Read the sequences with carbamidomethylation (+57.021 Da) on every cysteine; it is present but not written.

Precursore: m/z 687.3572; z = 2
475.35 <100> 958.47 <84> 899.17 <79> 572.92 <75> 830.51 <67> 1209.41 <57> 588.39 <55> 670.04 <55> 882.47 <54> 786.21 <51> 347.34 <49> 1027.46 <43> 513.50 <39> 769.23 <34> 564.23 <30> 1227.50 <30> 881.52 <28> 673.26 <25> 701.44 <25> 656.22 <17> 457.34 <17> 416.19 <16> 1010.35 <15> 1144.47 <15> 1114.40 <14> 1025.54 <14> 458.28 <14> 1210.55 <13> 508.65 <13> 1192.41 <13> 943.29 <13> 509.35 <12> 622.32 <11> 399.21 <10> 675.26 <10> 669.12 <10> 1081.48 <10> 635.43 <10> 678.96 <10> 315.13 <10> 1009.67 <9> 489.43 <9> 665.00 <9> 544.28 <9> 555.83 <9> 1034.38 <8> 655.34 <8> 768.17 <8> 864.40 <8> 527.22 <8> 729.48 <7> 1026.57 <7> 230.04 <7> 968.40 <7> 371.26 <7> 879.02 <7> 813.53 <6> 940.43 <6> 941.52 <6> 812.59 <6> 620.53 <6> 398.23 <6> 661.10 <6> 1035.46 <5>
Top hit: DNWQELIQSIK (firm, 99%)
Modified residues: none
Formula: C61H96N16O20
Monoisotopic mass: 1372.6987 Da
Matched intensity: 62%
Bonds covered: 9 of 10
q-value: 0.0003
Interpreted peaks:
b2 230.04
y3 347.34
b3-H2O 398.23
b3-NH3 399.21
b3 416.19
y4-H2O 457.34
y4 475.35
b4-NH3 527.22
b4 544.28
y9++ 572.92
y5 588.39
b5-H2O 655.34
b5-NH3 656.22
b5 673.26
y6 701.44
b6-H2O 768.17
b6 786.21
y7-H2O 812.59
y7-NH3 813.53
y7 830.51
b7-H2O 881.52
b7 899.17
y8-H2O 940.43
y8 958.47
b8-NH3 1010.35
b8 1027.46
b9 1114.40
y9 1144.47
b10 1227.50

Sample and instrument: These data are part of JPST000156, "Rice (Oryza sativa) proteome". Taxon: Oryza sativa. Sample details: material: undifferentiated cultured cells; extract: tryptic digest. The digestion used trypsin. The peptides were measured on LTQ Orbitrap. Fragments were measured at unit resolution, so match them within 0.5 m/z.